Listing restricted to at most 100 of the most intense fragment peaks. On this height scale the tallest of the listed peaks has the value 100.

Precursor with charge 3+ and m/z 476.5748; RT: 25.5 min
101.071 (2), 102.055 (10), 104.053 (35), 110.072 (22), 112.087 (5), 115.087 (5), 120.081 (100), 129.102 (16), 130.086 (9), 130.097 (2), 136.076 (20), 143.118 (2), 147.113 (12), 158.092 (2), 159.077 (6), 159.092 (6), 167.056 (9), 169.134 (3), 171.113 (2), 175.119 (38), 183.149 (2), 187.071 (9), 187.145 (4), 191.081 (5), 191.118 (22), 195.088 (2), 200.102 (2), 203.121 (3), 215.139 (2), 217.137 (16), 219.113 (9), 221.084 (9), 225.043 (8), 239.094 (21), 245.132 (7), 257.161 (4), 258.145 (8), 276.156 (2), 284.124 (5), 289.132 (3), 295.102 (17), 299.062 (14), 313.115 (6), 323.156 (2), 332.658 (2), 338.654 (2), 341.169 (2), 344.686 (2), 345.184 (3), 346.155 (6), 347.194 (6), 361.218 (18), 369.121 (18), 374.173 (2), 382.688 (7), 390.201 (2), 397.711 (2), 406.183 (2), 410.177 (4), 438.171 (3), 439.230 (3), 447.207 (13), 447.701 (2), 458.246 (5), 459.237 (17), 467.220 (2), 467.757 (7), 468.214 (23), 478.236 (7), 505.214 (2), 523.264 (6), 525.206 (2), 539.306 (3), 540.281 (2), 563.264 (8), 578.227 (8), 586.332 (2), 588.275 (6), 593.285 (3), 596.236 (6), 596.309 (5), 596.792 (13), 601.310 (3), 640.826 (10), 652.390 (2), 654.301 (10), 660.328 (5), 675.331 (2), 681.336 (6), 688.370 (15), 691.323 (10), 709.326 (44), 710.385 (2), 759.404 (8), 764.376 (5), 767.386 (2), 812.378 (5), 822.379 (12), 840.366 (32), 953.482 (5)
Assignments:
147.11	y1+
276.16	y2+
347.19	y3+
478.24	y4+
688.37	y6+
344.69	y6++
759.40	y7+
953.48	y9+
640.83	y12++
219.11	b2+
129.10	y1-H2O+
130.09	y1-NH3+
258.15	y2-H2O+
596.31	y11-H2O++
596.79	y11-NH3++
191.12	a2+
101.07	immonium Q
102.06	immonium E
104.05	immonium M
110.07	immonium H
120.08	immonium F
Peptide matches:
1. FAQQGHAPLMAEK (confidence 99%)
PTMs: none; Chemical formula: C63H98N18O18S; Monoisotopic mass: 1426.7027 Da; Mass error: -0.1 ppm; Intensity explained: 36%; Protein's organism: Paracoccus denitrificans

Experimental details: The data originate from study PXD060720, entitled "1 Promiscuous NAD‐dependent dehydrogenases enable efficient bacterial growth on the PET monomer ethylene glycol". Species: Paracoccus denitrificans SD1. Conditions of this sample: material: cells. The digesting enzyme was trypsin. The instrument in this experiment was Orbitrap Exploris 480; ions were fragmented by HCD.